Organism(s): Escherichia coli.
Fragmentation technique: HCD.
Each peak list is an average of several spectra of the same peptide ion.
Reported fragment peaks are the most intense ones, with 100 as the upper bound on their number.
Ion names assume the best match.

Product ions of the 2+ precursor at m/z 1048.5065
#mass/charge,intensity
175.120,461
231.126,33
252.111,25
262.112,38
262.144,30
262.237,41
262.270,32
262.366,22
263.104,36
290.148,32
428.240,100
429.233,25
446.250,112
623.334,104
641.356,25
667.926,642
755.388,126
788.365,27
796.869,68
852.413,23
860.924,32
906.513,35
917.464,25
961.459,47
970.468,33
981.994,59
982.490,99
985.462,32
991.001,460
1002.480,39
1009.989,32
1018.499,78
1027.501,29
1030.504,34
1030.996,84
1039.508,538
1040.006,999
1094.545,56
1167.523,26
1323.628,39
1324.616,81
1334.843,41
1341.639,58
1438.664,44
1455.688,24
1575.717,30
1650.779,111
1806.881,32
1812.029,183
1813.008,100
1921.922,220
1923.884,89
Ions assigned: 175.120 y(1), 290.148 y(2), 446.250 y(3), 1002.480 y(8), 1341.639 y(11), 1455.688 y(12), 796.869 y(13)^2, 860.924 y(14)^2, 917.464 y(15)^2, 991.001 y(16)^2, 263.104 b(2), 755.388 b(6), 1094.545 b(9), 1650.779 b(14), 1806.881 b(15), 1921.922 b(16), 961.459 b(16)^2, 428.240 y(3)-H2O, 985.462 y(8)-NH3, 1323.628 y(11)-H2O, 1324.616 y(11)-NH3, 1438.664 y(12)-NH3, 1575.717 y(13)-NH3, 788.365 y(13)-NH3^2, 981.994 y(16)-H2O^2, 982.490 y(16)-NH3^2, 623.334 b(5)-H2O, 1039.508 precursor-H2O^2, 1040.006 precursor-NH3^2, 252.111 int. HN
Rank 1: DFLKHNPQNPSWADRDR - 99%
Mods: none; Elemental formula: C91H134N30O28; Protein: Transketolase 1 (tktA, P27302); Protein positions: 43-59; Residues the ladder does not order: P7-N9, P10-D14